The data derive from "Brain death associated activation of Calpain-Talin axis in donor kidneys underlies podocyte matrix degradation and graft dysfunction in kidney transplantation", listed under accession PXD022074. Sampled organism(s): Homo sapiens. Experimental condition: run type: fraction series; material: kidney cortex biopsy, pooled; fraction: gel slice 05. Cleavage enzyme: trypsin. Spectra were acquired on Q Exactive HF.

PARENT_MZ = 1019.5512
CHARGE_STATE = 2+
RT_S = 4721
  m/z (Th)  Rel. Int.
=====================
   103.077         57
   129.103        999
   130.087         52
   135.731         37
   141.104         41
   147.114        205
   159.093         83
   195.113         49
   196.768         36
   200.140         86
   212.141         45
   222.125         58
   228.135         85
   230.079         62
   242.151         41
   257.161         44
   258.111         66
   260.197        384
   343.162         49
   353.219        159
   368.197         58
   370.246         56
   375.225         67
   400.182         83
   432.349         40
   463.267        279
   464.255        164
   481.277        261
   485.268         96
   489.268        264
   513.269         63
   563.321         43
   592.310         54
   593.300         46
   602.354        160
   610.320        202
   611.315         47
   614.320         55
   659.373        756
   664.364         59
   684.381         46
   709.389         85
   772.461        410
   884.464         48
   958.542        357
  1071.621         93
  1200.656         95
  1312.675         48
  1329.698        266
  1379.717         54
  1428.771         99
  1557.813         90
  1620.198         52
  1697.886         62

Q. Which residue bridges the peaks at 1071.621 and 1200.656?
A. The match is glutamate (E): gap 129.035, residue mass 129.043.

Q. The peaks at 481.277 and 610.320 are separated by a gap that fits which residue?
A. Taking the difference yields 129.043, in agreement with glutamate (E), residue mass 129.043.

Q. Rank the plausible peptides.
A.
  [-17.0265]-QIKQEVEELWIGLNDLK, probability 99%

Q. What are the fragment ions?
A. y1 147.11, y2 260.20, y3 375.23, y4 489.27, y5 602.35, y6 659.37, y7 772.46, y8 958.54, y9 1071.62, y10 1200.66, y11 1329.70, y12 1428.77, y13 1557.81, b3 353.22, b4 481.28, b5 610.32, b6 709.39, b11 1379.72, y1-18 129.10, y1-17 130.09, y11-17 1312.68, b4-18 463.27, b4-17 464.26, b5-18 592.31, b5-17 593.30, int LN-28 200.14, int LN 228.14, int ND 230.08, int KQ 257.16, int QE 258.11, int LND 343.16, int IKQ 370.25, int GLND 400.18, imm(W) 159.09

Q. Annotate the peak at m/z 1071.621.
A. You are looking at y9 at m/z 1071.621, which corresponds to the last 9 residues (LWIGLNDLK), charge 1+.